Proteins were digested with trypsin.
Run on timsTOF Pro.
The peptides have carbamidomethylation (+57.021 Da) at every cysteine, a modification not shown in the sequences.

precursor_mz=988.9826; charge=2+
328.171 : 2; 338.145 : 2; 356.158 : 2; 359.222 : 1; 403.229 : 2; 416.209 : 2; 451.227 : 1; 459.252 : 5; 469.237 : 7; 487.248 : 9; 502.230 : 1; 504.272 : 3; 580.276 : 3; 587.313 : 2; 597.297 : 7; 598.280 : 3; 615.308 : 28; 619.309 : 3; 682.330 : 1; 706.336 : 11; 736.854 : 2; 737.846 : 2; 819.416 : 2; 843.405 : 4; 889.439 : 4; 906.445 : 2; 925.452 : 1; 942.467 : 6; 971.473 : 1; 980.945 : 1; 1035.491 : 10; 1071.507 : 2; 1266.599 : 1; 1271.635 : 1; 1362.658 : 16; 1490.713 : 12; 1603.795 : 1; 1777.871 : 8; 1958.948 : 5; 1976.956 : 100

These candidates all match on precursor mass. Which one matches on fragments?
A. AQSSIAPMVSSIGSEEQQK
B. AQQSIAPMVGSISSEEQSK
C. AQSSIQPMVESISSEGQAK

Option C.

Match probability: 99%
Assignments:
b4-H2O	356.158
y4	403.229
internal-QSSI	416.209
a5	459.252
b5-H2O	469.237
b5	487.248
a6	587.313
b6-H2O	597.297
b6-NH3	598.280
b6	615.308
y6	619.309
y7	706.336
y14-H2O++	736.854
y8	819.416
b8	843.405
y17++	889.439
y9	906.445
b9-NH3	925.452
b9	942.467
y10	1035.491
b10	1071.507
b12	1271.635
y13	1362.658
y14	1490.713
y15	1603.795
y17	1777.871
precursor	1976.956